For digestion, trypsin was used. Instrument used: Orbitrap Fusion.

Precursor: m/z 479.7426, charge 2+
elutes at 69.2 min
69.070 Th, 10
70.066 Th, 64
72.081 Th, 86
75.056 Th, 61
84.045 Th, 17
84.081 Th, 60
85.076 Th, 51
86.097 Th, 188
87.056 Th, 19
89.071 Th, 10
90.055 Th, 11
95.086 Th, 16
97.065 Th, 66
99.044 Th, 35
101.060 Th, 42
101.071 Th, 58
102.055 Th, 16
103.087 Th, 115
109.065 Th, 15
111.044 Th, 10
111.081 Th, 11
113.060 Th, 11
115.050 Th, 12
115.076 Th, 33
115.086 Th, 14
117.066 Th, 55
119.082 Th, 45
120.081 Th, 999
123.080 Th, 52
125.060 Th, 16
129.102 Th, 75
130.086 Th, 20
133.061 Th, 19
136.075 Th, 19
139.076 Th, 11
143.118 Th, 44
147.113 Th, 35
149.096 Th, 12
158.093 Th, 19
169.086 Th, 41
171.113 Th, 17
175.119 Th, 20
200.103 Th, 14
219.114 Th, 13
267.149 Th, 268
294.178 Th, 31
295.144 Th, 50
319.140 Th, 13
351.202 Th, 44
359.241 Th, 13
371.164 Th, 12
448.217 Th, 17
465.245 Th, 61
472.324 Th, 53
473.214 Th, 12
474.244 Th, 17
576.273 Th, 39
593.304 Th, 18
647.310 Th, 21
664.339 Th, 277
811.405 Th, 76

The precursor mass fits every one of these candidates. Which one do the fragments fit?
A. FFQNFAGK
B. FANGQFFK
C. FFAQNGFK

Result: C, FFAQNGFK. Count of matched b and y ions: 4 for A, 4 for B and 8 for C.

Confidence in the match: 0.99
Labelled peaks:
F immonium 120.081
y6+ 664.339
a2+ 267.149
y7+ 811.405
y1-H2O+ 129.102
y4+ 465.245
K-NH3 immonium 84.081
Q immonium 101.071
b2+ 295.144
y3+ 351.202
y5-NH3+ 576.273
y1+ 147.113
y2+ 294.178
y6-NH3+ 647.310
y1-NH3+ 130.086
N immonium 87.056
y5+ 593.304
Q-NH3 immonium 84.045
y4-NH3+ 448.217
internal-AQ 200.103
internal-NGF 319.140
internal-FA 219.114
internal-AQNG 371.164